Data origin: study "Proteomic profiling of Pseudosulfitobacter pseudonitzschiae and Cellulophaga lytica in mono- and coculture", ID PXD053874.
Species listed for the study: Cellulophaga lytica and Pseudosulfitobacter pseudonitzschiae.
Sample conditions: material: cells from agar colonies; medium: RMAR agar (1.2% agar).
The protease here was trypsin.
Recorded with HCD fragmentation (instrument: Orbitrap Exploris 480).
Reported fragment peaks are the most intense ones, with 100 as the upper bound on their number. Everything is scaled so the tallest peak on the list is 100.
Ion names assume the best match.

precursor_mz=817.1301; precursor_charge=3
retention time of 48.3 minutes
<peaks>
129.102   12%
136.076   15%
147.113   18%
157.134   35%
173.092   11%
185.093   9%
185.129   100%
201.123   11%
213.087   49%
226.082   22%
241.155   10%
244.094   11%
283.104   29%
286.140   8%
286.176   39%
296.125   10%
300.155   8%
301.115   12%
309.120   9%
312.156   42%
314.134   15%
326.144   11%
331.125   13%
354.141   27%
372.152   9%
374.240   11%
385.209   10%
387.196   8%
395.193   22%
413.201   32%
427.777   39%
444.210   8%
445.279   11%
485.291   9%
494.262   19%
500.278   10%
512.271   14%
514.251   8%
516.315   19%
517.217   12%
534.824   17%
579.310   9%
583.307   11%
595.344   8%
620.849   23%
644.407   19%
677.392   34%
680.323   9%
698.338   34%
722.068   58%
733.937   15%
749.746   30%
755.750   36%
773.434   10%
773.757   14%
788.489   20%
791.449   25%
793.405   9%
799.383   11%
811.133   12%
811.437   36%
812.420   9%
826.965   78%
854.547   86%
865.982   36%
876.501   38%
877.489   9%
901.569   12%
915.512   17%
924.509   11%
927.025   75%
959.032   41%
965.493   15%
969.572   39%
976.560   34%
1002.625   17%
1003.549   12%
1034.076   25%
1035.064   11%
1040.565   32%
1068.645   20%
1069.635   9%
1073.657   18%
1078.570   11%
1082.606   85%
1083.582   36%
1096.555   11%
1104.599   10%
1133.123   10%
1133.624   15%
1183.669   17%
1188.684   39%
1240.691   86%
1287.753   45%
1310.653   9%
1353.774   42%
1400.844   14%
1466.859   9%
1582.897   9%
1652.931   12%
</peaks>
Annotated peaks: 147.113 (y1); 374.240 (y3); 445.279 (y4); 516.315 (y5); 644.407 (y6); 854.547 (y8); 427.777 (y8 2+); 969.572 (y9); 485.291 (y9 2+); 1068.645 (y10); 534.824 (y10 2+); 1183.669 (y11); 1240.691 (y12); 620.849 (y12 2+); 1353.774 (y13); 677.392 (y13 2+); 1466.859 (y14); 733.937 (y14 2+); 791.449 (y15 2+); 1652.931 (y16); 826.965 (y16 2+); 876.501 (y17 2+); 927.025 (y18 2+); 976.560 (y19 2+); 1034.076 (y20 2+); 1082.606 (y21 2+); 722.068 (y21 3+); 1133.123 (y22 2+); 755.750 (y22 3+); 185.129 (b2); 286.176 (b3); 129.102 (y1-H2O); 579.310 (b6-H2O); 965.493 (b10-H2O); 1078.570 (b11-H2O); 157.134 (a2); 173.092 (int(AT)); 185.093 (int(PD-CO)); 201.123 (int(VT)); 213.087 (int(PD)); 286.140 (int(VAD)); 296.125 (int(TPD-H2O)); 300.155 (int(ADI)); 312.156 (int(PDV)); 314.134 (int(TPD)); 385.209 (int(IGDV)); 413.201 (int(TPDV)); 512.271 (int(PDVTV)); 583.307 (int(PDVTVA)); 1133.624 (y22 2+ isotope)
Likeliest peptide: LATPDVTVADIIGDVDPIKAANLK
Match confidence: 90%
Modified residues: none
Theoretical neutral mass: 2448.3476 Da
Precursor mass error: +8.5 ppm
Intensity explained: 63%
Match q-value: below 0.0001
Precursor neutral mass: 2448.368 Da